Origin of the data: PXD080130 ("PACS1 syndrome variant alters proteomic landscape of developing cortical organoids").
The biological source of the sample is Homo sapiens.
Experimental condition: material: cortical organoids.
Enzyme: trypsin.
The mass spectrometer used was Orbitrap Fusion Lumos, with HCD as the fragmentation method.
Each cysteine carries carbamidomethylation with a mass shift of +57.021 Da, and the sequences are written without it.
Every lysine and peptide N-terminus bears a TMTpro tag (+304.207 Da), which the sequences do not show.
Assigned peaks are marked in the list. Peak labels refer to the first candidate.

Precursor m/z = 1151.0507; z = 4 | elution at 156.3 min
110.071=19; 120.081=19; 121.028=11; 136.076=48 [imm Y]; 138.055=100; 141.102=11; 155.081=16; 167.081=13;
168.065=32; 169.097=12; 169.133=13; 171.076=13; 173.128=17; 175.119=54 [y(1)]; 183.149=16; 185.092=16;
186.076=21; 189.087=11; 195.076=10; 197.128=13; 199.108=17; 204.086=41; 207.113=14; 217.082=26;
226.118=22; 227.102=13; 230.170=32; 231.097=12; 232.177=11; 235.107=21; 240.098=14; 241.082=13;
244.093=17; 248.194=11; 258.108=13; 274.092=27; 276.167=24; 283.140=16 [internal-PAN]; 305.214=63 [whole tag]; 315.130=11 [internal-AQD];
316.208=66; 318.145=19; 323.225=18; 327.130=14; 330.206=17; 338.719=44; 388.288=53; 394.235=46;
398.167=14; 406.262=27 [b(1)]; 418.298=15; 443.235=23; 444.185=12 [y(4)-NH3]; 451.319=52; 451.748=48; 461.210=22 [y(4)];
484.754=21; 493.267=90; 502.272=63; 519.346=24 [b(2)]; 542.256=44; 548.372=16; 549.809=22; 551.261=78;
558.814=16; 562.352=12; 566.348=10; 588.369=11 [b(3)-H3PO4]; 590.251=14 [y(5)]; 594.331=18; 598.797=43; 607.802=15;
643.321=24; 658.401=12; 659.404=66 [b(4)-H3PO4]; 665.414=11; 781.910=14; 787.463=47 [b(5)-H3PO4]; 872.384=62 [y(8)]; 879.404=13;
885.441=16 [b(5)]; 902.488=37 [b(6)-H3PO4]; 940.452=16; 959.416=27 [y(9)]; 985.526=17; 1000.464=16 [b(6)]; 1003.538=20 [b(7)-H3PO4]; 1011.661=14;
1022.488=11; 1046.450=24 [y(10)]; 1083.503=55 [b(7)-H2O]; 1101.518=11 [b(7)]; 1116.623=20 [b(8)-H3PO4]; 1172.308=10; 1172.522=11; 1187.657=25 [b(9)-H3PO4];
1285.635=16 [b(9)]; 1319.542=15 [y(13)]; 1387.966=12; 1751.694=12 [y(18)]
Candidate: TIS(+79.97)AQDTLAYATALLNEKEQSGSSNGSESSPANENGDR
Match confidence: very likely, 90%
PTMs: phosphorylation on S3; Elemental formula: C174[13C]14H305N50[15N]4O77P; Precursor mass error: +0.8 ppm; Matched intensity: 31%; Species: Homo sapiens; Measured neutral mass: 4600.174 Da; Order not shown by the fragments: S3-Q5, L8-A9, Y10-Q20, S21-N25, G26-E28, P31-N33, N35-D37